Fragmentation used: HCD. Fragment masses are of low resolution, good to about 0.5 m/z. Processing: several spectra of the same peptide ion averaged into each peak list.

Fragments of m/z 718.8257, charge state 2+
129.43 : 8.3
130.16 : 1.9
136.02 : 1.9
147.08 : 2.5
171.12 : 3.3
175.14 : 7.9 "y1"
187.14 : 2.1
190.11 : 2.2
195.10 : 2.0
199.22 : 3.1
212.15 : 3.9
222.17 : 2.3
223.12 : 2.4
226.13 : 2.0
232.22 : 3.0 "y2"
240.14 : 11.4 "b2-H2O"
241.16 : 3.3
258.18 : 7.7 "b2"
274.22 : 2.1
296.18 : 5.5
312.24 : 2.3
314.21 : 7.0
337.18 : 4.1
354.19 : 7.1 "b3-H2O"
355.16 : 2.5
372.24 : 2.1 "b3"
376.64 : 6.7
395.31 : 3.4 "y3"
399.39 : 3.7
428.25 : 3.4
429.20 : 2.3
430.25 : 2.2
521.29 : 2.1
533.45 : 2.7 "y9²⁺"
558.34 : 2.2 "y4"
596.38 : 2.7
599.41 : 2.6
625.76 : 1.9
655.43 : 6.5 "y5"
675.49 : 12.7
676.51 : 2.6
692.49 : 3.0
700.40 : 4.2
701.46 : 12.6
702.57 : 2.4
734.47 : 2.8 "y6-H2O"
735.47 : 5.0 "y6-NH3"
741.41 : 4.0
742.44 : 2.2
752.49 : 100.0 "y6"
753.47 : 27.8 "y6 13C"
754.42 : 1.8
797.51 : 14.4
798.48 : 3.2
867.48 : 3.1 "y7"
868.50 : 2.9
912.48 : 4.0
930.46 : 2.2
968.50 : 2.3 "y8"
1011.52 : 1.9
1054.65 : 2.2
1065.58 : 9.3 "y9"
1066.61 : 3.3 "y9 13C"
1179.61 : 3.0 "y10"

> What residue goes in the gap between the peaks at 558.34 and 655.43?
Gap 97.09: proline (P), residue mass 97.05.

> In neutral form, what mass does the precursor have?
M = (m/z − 1.00728) × 2 = 1435.637 Da.

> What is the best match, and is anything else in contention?
EQNPTDPPYYGR
Chance of being right: 0.99